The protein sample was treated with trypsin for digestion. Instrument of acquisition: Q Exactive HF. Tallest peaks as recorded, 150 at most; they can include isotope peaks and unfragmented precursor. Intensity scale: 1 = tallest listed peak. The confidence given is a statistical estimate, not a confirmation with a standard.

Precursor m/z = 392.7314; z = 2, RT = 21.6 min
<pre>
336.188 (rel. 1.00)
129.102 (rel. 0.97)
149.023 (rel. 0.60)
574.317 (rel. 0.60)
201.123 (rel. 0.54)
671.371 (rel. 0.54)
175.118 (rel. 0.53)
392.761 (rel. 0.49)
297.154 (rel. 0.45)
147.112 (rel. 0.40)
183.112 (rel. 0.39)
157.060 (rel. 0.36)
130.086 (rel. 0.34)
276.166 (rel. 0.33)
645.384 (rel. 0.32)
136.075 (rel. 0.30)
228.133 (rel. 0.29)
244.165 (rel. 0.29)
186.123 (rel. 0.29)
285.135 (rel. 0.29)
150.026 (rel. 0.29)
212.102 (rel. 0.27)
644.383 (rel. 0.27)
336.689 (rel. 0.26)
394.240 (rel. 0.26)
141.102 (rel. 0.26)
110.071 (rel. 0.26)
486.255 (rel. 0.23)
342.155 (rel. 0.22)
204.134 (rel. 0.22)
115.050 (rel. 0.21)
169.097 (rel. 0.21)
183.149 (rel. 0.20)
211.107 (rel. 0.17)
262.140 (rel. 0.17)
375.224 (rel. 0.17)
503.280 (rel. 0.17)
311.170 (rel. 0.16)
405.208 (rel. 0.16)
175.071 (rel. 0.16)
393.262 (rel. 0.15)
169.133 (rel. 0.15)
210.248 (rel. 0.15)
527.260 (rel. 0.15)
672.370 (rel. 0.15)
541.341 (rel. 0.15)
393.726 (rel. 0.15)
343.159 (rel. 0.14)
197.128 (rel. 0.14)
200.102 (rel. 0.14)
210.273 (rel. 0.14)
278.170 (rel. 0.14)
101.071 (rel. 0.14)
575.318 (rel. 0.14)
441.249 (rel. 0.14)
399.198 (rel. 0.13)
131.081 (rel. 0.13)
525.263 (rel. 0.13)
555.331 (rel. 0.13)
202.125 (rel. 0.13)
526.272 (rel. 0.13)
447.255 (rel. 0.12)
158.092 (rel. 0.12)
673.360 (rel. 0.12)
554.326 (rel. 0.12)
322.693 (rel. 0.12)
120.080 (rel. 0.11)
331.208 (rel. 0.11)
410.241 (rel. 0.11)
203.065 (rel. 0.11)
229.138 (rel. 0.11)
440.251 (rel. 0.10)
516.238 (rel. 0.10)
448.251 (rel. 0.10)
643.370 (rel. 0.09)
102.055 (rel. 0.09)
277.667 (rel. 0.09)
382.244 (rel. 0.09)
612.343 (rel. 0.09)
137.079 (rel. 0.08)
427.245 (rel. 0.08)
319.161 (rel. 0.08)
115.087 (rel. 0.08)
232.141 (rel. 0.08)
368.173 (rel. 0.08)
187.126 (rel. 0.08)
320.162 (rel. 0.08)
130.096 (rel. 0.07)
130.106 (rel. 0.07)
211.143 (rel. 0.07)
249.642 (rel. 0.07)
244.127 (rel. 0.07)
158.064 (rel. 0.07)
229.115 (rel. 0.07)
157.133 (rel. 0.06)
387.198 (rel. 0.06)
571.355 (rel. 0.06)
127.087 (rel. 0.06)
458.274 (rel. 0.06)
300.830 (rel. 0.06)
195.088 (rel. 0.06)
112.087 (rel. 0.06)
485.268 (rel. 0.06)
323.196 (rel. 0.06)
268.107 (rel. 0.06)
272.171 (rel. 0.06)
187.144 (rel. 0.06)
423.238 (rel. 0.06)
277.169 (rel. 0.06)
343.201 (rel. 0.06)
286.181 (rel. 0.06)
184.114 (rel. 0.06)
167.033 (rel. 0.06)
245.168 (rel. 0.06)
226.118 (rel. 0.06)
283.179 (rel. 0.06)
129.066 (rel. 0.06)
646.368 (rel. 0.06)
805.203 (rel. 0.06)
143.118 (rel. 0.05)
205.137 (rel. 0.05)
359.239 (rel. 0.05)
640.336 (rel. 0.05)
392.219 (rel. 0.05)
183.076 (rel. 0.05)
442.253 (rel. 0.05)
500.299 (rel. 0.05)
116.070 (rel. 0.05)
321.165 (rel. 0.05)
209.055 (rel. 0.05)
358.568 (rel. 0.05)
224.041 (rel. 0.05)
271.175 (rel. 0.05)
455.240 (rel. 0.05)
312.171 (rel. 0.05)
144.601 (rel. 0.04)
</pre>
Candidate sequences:
* LPAQIDK, probability 0.99
Chemical formula: C35H61N9O11
Intensity explained: 30%
Residues the ladder does not order: none
Peak annotations:
  101.071 immonium Q
  129.102 y1-H2O
  130.086 y1-NH3
  130.106 y1-H2O isotope
  147.112 y1
  183.149 a2
  211.143 b2
  244.127 y2-H2O
  262.140 y2
  297.154 int PAQ
  336.188 y6++
  336.689 y6++ isotope
  375.224 y3
  382.244 a4
  410.241 b4
  485.268 y4-H2O
  486.255 y4-NH3
  503.280 y4
  525.263 int PAQID
  574.317 y5
  575.318 y5 isotope
  671.371 y6
  672.370 y6 isotope